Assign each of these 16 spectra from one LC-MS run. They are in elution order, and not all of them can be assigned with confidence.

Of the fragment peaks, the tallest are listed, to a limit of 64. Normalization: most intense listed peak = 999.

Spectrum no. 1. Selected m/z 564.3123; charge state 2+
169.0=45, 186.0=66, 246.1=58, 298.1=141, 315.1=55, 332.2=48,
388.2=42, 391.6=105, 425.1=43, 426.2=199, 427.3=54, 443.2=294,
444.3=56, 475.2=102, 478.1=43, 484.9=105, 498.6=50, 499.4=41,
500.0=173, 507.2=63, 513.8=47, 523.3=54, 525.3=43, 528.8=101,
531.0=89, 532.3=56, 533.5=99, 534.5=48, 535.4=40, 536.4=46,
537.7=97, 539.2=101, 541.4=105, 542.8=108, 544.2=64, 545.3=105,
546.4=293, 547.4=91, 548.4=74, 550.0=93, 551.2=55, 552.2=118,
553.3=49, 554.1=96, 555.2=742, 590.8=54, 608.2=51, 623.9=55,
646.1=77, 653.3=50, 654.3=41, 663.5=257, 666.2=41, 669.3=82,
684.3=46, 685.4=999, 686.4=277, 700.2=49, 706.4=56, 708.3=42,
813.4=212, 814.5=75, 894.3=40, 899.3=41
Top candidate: unidentified

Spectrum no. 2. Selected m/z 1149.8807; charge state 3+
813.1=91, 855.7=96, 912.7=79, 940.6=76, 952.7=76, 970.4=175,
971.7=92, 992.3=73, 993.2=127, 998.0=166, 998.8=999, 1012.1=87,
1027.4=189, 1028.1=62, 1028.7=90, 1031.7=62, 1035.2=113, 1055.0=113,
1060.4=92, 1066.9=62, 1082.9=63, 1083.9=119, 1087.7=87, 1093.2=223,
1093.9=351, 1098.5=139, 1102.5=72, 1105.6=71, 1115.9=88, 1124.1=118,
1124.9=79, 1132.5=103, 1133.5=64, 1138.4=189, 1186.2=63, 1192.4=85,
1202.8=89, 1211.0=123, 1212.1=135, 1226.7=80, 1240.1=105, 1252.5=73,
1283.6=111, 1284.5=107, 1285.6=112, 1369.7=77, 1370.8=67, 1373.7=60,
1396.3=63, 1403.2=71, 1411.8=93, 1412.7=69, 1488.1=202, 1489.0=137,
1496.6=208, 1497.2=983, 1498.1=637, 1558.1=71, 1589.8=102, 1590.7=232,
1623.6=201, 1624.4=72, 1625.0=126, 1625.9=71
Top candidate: GLVGEP[Oxidation]GPAGSKGESGNKGEPGSVGAQGPP[Oxidation]GPSGEEGK
ID confidence: 30%
Runners-up: something else 70%
Identified fragments:
- 970.4: y10
- 1027.4: y11
- 1055.0: y23++
- 1060.4: y35+++
- 1082.9: b24++
- 1098.5: y24++
- 1102.5: b25-H2O++
- 1105.6: b13-H2O
- 1211.0: b27++
- 1252.5: b14
- 1283.6: y14
- 1284.5: y14 M+1
- 1411.8: y31++
- 1497.2: y33++
- 1558.1: b35++
- 1589.8: y35++
- 1623.6: y18

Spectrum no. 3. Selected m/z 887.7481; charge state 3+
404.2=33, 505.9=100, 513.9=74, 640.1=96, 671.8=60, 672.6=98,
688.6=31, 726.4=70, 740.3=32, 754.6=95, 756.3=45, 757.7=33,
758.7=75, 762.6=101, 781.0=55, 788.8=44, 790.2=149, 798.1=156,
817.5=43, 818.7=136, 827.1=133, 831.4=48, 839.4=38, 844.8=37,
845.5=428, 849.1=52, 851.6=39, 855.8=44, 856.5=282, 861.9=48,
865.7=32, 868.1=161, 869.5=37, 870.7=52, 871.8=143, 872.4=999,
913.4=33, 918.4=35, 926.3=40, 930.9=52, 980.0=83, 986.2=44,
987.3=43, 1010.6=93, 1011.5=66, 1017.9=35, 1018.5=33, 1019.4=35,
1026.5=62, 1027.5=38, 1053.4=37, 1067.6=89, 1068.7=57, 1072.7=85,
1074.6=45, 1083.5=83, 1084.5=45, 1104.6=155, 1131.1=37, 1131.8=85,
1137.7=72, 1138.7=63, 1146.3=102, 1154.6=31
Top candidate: no peptide assigned

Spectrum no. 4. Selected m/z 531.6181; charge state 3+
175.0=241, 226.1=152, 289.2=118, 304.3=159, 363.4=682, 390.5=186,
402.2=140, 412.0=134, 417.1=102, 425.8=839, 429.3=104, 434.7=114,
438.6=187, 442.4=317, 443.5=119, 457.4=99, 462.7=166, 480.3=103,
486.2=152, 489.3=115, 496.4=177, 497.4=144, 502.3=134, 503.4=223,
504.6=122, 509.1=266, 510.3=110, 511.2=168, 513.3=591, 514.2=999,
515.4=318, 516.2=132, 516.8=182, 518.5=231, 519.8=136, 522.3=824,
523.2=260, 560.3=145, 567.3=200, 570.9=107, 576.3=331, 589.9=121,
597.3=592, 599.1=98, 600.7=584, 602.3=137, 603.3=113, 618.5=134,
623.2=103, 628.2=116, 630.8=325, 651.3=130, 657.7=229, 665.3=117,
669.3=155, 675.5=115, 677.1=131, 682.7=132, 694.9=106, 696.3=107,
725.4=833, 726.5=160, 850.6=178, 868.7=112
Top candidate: GATGLP[Oxidation]GVAGAP[Oxidation]GLP[Oxidation]GPR
ID confidence: 35%
Runners-up: something else 65%
Identified fragments:
- 175.0: y1
- 363.4: y7++
- 425.8: b11-H2O++
- 434.7: b11++
- 442.4: y4
- 443.5: y4 M+1
- 462.7: y10++
- 513.3: b6
- 519.8: b13++
- 576.3: b14++
- 597.3: y13++
- 651.3: b8-H2O
- 669.3: b8
- 682.7: y15++
- 725.4: y7
- 726.5: y7 M+1

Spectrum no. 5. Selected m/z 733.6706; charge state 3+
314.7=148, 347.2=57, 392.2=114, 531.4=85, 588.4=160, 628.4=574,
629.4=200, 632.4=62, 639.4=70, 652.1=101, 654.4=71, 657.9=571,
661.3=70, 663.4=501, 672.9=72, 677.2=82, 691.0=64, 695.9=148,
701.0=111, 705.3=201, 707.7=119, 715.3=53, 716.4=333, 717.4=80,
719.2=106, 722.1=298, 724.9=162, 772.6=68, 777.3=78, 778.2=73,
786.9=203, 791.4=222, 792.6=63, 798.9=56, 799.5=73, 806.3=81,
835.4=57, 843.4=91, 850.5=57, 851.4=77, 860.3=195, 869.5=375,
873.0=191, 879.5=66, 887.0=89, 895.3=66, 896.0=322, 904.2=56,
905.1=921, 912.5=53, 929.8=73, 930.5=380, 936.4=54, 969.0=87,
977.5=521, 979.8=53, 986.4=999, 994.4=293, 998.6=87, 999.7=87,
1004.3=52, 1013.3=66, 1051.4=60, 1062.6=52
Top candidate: ELEDRFASEAN[Deamidated]GYQDNIAR
ID confidence: 35%
Runners-up: ELEDR[Deamidated]FASEANGYQDNIAR 5%; something else 60%
Identified fragments (best match):
- 588.4: y5
- 632.4: b11++
- 705.3: y13++
- 716.4: y6
- 717.4: y6 M+1
- 806.3: b14++
- 843.4: b7-H2O
- 879.5: y7
- 930.5: b8-H2O
- 936.4: y8
- 977.5: b17++
- 1051.4: y9

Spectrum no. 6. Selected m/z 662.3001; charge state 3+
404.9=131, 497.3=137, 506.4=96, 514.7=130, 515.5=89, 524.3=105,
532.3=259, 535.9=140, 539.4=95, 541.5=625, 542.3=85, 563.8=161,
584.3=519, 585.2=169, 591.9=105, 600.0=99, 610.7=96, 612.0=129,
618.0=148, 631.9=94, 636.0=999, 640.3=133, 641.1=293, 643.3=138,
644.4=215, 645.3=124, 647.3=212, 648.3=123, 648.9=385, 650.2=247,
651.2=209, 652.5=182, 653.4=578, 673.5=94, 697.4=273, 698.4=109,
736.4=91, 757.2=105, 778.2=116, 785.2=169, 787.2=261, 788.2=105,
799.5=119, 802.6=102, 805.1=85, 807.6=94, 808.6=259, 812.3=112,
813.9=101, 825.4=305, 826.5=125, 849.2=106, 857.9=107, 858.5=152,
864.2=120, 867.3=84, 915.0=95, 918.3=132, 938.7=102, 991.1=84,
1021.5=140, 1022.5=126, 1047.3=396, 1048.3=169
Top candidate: M[Oxidation]EGD[Dehydrated]LNEMEIQLSHANR
ID confidence: 55%
Runners-up: M[Oxidation]E[Dehydrated]GDLNEMEIQLSHANR 20%; M[Oxidation]EGDLNE[Dehydrated]MEIQLSHANR 5%; something else 20%
Identified fragments (best match):
- 497.3: y4
- 524.3: b9++
- 584.3: y5
- 585.2: y5 M+1
- 600.0: y10++
- 636.0: b11-H2O++
- 697.4: y6
- 698.4: y6 M+1
- 787.2: b7
- 788.2: b7 M+1
- 825.4: y7
- 918.3: b8
- 1047.3: b9
- 1048.3: b9 M+1

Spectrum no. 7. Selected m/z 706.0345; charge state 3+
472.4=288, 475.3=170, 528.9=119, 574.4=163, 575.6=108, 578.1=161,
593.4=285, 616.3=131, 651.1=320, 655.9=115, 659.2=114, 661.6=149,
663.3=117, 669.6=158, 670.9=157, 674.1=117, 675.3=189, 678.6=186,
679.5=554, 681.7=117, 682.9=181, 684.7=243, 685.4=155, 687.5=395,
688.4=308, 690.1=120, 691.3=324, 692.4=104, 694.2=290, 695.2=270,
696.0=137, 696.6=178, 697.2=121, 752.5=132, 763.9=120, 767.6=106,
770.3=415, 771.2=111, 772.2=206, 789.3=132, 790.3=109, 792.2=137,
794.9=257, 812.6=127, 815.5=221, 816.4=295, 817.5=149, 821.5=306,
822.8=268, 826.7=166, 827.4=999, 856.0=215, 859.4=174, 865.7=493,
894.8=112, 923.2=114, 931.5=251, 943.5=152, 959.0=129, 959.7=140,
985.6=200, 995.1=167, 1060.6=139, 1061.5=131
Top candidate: [Carbamidomethyl]-AAEDRSKQLEDELVSLQK
ID confidence: 40%
Runners-up: AAEDRSK[Carbamidomethyl]QLEDELVSLQK 25%; something else 35%
Identified fragments (best match):
- 472.4: b8++
- 475.3: y4
- 528.9: b9++
- 574.4: y5
- 593.4: b10++
- 651.1: b11++
- 687.5: y6
- 772.2: b13++
- 815.5: b7
- 821.5: b14++
- 894.8: y15++
- 931.5: y8
- 943.5: b8
- 959.0: y16++
- 985.6: b17++ or y17-H2O++
- 1060.6: y9

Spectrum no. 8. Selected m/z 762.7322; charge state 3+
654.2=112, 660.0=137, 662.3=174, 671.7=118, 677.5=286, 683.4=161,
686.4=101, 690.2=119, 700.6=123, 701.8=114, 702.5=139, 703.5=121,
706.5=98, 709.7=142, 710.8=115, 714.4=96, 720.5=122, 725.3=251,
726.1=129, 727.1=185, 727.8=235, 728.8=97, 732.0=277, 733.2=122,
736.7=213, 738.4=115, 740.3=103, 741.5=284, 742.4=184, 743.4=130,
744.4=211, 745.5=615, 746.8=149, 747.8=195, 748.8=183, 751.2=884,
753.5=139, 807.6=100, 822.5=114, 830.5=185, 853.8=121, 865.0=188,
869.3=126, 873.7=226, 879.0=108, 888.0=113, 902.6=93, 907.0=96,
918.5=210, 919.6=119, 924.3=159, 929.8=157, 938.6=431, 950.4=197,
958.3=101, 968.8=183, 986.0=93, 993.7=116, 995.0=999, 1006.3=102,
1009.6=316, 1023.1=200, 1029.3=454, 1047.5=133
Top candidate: IKLE[Carbamidomethyl]QQVDDLEGSLEQEKK
ID confidence: 10%
Runners-up: IKLEQQVD[Carbamidomethyl]DLEGSLEQEKK 5%; [Carbamidomethyl]-IKLEQQVDDLEGSLEQEKK 5%; IKLEQQVDD[Carbamidomethyl]LEGSLEQEKK 5%; something else 75%
Identified fragments (best match):
- 745.5: y13++
- 873.7: y15++
- 918.5: y8
- 919.6: y8 M+1
- 1023.1: y17++
- 1047.5: y9

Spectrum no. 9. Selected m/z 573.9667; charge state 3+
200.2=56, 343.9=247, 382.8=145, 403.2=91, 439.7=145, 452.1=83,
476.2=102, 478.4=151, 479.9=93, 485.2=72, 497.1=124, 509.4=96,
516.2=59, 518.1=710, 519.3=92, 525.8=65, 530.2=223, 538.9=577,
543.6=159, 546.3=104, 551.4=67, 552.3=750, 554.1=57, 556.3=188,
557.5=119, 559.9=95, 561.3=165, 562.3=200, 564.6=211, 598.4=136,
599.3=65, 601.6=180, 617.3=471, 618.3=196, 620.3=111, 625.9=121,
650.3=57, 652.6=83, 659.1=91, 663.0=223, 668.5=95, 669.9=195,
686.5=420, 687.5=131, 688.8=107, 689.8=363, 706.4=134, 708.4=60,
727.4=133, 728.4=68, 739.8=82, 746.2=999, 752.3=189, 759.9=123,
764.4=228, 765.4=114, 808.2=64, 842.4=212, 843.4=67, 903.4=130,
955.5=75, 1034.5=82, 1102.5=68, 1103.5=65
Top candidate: LEVNM[Carbamidomethyl]QALKGQFER
ID confidence: 35%
Runners-up: something else 65%
Identified fragments:
- 382.8: y6++
- 439.7: y7++
- 538.9: y9++
- 561.3: y4-H2O
- 562.3: y4-NH3 or b10-H2O++
- 689.8: y11++
- 739.8: y12++
- 764.4: y6
- 765.4: y6 M+1

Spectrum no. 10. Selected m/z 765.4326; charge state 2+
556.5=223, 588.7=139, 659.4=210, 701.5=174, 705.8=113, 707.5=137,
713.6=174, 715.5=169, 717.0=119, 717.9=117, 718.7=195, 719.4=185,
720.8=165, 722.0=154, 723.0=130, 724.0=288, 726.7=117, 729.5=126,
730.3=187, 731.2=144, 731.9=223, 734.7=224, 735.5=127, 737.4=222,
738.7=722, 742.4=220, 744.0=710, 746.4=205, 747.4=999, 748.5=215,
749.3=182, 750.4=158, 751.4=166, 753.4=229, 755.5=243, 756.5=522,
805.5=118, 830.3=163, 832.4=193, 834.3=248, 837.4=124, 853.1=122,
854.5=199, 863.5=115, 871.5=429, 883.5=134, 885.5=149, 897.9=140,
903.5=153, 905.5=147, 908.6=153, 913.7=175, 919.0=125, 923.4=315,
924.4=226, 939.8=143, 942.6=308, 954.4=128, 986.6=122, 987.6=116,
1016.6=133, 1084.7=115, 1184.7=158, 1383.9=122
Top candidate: FVVELADPK[Carbamyl]LEVK
ID confidence: 75%
Runners-up: FVVELADPKLEVK[Carbamyl] 15%
Identified fragments (best match):
- 659.4: b6 or y5
- 854.5: y7-NH3
- 871.5: y7
- 942.6: y8
- 1184.7: y10
- 1383.9: b12

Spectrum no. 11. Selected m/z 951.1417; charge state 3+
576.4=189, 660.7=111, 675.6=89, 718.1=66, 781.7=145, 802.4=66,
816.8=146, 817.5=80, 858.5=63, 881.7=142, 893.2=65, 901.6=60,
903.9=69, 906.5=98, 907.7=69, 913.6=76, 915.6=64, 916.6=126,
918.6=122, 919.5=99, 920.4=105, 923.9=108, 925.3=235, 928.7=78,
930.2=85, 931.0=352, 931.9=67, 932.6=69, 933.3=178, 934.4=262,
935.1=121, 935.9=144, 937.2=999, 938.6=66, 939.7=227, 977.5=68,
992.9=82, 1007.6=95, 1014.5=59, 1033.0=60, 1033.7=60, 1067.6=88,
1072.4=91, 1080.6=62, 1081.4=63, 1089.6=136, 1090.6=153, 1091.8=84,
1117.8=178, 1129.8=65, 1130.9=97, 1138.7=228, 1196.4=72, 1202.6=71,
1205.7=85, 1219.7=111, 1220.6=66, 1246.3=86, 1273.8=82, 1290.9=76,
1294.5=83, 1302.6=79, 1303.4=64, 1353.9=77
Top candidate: ALQEAHQQALDDLQAEEDK[Carbamyl]VNTLTK
ID confidence: 90%
Elemental formula: C119H195N35O46
Mass error: +1.3 ppm
Order not fixed by the main ion series: A1-Q8, L10-D12, L13-Q14, E16-K19, N21-T22, L23-K25
Identified fragments:
- 576.4: y5
- 660.7: b12++
- 675.6: y6
- 781.7: b14++
- 816.8: b15++
- 881.7: y15++ or b16++
- 906.5: b8
- 907.7: b8 M+1
- 937.2: b17-H2O++
- 977.5: b9
- 1090.6: y9 or b10
- 1138.7: b20++
- 1202.6: y10-NH3
- 1205.7: b11 or y21++
- 1219.7: y10
- 1220.6: y10 M+1
- 1246.3: b22++

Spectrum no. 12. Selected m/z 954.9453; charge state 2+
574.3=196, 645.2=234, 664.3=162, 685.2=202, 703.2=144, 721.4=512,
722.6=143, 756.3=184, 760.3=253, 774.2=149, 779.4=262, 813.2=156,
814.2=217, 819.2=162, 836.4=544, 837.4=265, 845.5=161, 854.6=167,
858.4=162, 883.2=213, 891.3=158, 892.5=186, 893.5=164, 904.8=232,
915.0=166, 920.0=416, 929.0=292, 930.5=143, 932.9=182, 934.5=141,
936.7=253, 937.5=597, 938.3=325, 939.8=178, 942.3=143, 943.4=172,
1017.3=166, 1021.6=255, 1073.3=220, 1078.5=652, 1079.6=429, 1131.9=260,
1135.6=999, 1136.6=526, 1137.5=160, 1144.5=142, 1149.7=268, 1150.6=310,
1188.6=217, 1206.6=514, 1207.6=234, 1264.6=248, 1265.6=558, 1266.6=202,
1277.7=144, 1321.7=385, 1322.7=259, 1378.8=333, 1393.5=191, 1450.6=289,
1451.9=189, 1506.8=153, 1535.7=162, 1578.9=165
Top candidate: SGEGQEDAGELDFSGLLK[Carbamidomethyl]
ID confidence: 55%
Runners-up: something else 45%
Identified fragments:
- 574.3: y5
- 685.2: b7-H2O
- 703.2: b7
- 721.4: y6
- 722.6: y6 M+1
- 756.3: b8-H2O
- 774.2: b8
- 813.2: b9-H2O
- 814.2: b9-NH3
- 836.4: y7
- 837.4: y7 M+1
- 942.3: b10-H2O
- 943.4: b10-NH3
- 1073.3: b11
- 1078.5: y9
- 1079.6: y9 M+1
- 1135.6: y10
- 1136.6: y10 M+1
- 1188.6: y11-H2O or b12
- 1206.6: y11
- 1207.6: y11 M+1
- 1321.7: y12
- 1322.7: y12 M+1
- 1450.6: y13

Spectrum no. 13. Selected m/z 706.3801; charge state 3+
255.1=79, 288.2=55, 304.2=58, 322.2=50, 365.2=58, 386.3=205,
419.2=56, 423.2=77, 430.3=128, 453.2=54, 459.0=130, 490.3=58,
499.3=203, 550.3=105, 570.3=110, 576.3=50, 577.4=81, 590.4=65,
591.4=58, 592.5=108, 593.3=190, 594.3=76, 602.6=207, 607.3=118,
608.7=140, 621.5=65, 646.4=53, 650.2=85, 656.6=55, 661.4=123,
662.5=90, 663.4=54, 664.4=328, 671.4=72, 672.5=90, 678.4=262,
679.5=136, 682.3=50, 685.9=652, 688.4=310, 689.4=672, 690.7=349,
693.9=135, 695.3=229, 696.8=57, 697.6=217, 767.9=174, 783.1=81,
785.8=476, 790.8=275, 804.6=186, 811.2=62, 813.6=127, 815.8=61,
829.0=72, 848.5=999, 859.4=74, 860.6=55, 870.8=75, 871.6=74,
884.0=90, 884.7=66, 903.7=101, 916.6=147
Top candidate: none found

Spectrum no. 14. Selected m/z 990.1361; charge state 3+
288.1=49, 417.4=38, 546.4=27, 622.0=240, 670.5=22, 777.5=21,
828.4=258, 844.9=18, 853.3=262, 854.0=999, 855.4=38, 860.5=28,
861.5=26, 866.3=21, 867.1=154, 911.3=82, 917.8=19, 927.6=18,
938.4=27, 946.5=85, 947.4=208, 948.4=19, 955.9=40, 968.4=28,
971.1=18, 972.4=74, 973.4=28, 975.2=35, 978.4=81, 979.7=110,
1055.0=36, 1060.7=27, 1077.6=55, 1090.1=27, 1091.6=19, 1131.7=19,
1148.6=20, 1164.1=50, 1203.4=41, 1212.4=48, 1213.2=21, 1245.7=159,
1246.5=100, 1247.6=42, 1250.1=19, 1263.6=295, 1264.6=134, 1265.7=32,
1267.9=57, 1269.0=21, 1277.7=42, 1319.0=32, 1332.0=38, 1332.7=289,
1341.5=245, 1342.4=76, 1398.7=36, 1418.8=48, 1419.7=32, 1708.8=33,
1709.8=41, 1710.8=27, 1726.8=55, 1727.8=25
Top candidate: ELEDRFASEAN[Deamidated]GYQDNIARLEEEIR
ID confidence: 90%
Elemental formula: C125H194N36O48
Mass error: +0.6 ppm
Order not fixed by the main ion series: L2-D4, R5-F6, A7-E9, G12-D15, N16-E21, I24-R25
Identified fragments:
- 288.1: y2
- 417.4: y3
- 546.4: y4
- 622.0: y10++
- 828.4: y21+++
- 853.3: y14++
- 911.3: y15++
- 946.5: y16++
- 947.4: y24+++
- 1077.6: b9
- 1090.1: y19++
- 1148.6: b10
- 1212.4: b21++
- 1245.7: b11-H2O
- 1246.5: b11-H2O M+1
- 1263.6: b11
- 1264.6: b11 M+1
- 1341.5: b23++
- 1708.8: b15-H2O
- 1709.8: b15-NH3
- 1710.8: b15-NH3 M+1
- 1726.8: b15
- 1727.8: b15 M+1

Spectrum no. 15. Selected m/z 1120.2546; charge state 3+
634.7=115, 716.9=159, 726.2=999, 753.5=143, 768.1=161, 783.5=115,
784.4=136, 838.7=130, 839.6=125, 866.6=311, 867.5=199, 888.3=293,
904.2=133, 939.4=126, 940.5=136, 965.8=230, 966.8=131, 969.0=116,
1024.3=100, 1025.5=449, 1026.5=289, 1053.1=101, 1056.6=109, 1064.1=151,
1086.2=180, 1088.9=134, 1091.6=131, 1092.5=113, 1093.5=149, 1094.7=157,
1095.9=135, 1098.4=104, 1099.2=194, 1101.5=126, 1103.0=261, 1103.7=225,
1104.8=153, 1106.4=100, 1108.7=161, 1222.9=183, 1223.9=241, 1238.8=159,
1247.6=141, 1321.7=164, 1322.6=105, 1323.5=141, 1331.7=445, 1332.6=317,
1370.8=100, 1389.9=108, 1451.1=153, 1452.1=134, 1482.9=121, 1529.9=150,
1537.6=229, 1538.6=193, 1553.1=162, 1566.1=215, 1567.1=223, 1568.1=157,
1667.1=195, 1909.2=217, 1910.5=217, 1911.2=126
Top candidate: ATLPEADGERQSILAIQN[Deamidated]EVEKVIQSYSIR
ID confidence: 70%
Runners-up: ATLPEADGERQSILAIQNEVEKVIQ[Deamidated]SYSIR 5%; something else 25%
Identified fragments (best match):
- 726.2: y12++
- 753.5: y6
- 768.1: b15-H2O++ or y20-H2O+++
- 866.6: y7
- 867.5: y7 M+1
- 904.2: y15++
- 965.8: y8
- 966.8: y8 M+1
- 1025.5: y27+++
- 1222.9: y10
- 1247.6: b23++
- 1331.7: y23++
- 1451.1: y12
- 1452.1: y12 M+1
- 1537.6: y27++
- 1553.1: b15
- 1566.1: y13
- 1567.1: y13 M+1
- 1909.2: b18

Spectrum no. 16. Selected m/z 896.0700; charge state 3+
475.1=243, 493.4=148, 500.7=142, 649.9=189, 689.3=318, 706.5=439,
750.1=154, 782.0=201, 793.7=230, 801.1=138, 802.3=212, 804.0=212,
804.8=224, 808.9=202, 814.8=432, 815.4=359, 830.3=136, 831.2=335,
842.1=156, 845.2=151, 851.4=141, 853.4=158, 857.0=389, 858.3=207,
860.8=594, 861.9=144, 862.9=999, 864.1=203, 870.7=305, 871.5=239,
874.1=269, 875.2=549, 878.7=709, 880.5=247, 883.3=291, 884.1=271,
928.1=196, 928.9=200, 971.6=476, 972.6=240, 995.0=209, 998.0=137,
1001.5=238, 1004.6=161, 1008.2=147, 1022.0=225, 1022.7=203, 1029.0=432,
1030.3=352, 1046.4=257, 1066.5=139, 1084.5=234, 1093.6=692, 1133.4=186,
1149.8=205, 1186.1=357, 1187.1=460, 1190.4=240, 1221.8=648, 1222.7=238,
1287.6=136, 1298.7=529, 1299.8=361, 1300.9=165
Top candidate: LMAGQEDSN[Deamidated]GC[Carbamidomethyl]INYEAFVKHIMAS
ID confidence: 60%
Runners-up: LMAGQEDSNGC[Carbamidomethyl]IN[Deamidated]YEAFVKHIMAS 10%; something else 30%
Identified fragments (best match):
- 814.8: y22+++
- 842.1: y14++
- 870.7: y15++
- 928.1: y16++
- 971.6: y17++
- 1029.0: y18++
- 1093.6: y19++
- 1133.4: b20++
- 1186.1: y21++
- 1190.4: b21++
- 1221.8: y22++

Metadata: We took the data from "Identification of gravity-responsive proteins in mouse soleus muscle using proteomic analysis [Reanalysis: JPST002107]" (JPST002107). Species of origin: Mus musculus. The proteins had been digested by trypsin. Spectrometer: LTQ Orbitrap Elite. MS2 resolution: low (0.5 m/z tolerance).